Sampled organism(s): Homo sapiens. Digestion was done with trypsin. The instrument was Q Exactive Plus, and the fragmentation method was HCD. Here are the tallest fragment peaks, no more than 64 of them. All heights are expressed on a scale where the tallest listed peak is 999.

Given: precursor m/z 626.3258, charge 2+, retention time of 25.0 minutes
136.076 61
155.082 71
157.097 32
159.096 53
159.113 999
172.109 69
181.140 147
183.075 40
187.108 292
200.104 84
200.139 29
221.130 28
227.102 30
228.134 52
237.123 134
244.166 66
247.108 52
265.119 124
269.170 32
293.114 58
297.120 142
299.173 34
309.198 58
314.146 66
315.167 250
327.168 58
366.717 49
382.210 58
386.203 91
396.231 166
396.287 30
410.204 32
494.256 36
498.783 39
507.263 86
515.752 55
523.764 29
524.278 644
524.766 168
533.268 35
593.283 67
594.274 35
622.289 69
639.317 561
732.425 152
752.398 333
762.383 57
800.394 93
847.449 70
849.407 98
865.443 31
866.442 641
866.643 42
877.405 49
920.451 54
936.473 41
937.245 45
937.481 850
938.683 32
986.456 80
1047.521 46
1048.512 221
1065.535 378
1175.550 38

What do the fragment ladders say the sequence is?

The precursor ion at m/z 626.3258 carries charge 2+, so its neutral mass is 1250.637 Da.

In the y series, reading runs from the C-terminus and begins at water plus a proton (19.018):
y1 181.140: +162.122 = R(+6.02)
y2 309.198: +128.058 = Q
y3 396.231: +87.033 = S
y5 639.317: +243.086 = tentatively D + Q, or E + N, or G + W, order unknown
y6 752.398: +113.081 = L/I
y7 866.442: +114.044 = N
y8 937.481: +71.039 = A
y9 1065.535: +128.054 = Q
What is left from the last y ion to MH+: 186.11 = tentatively S + V, order unknown

Reading from the N-terminal end, the b series starts at a proton (1.007):
b2 187.108: +186.101 = tentatively S + V, order unknown
b3 315.167: +128.059 = Q
b4 386.203: +71.036 = A

So far the sequence reads [186.101 Da]QANL[243.086 Da]SQR(+6.02), with masses in place of the unread parts. Read L as L or I.

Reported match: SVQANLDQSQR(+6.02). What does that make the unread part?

186.101 = SV (calculated 186.100)
243.086 = DQ (calculated 243.086)
Peptide mass: 1250.631 Da (calculated).

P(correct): 99%
Explained peaks: a2 at 159.113; internal QA-CO at 172.109; y1 at 181.140; b2 at 187.108; internal QA at 200.104; internal VQ-CO at 200.139; internal VQ at 228.134; internal VQA at 299.173; y2 at 309.198; internal QAN at 314.146; b3 at 315.167; b4 at 386.203; y3 at 396.231; y4-NH3 at 507.263; y9-NH3++ at 524.766; y9++ at 533.268; y5-NH3 at 622.289; y5 at 639.317; y6 at 752.398; y7-NH3 at 849.407; y7 at 866.442; y8-NH3 at 920.451; y8 at 937.481; y9-H2O at 1047.521; y9-NH3 at 1048.512; y9 at 1065.535